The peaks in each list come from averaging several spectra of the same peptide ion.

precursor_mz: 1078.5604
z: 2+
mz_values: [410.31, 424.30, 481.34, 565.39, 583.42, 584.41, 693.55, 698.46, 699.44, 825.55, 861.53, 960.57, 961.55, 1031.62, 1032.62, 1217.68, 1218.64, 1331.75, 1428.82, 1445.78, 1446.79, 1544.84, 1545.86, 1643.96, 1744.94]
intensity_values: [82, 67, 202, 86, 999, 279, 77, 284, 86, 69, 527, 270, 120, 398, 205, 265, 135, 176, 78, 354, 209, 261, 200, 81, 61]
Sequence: IGIGATVVNNWAVYDGPGPGAK [0.99]
Mods: none | Calculated monoisotopic mass: 2155.1062 Da | Backbone bonds with an ion: 11 of 21 | Order taken from the database: I1-A5, G16-K22
Explained peaks: y7-H2O at 565.39, y7 at 583.42, y7 M+1 at 584.41, b8-H2O at 693.55, y8 at 698.46, y8 M+1 at 699.44, b9 at 825.55, y9 at 861.53, y10 at 960.57, y10 M+1 at 961.55, y11 at 1031.62, y11 M+1 at 1032.62, y12 at 1217.68, y12 M+1 at 1218.64, y13 at 1331.75, y14-NH3 at 1428.82, y14 at 1445.78, y14 M+1 at 1446.79, y15 at 1544.84, y15 M+1 at 1545.86, y16 at 1643.96, y17 at 1744.94

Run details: The analysed material came from Zea mays. Fragmentation: HCD. Fragments were measured at unit resolution, so match them within 0.5 m/z.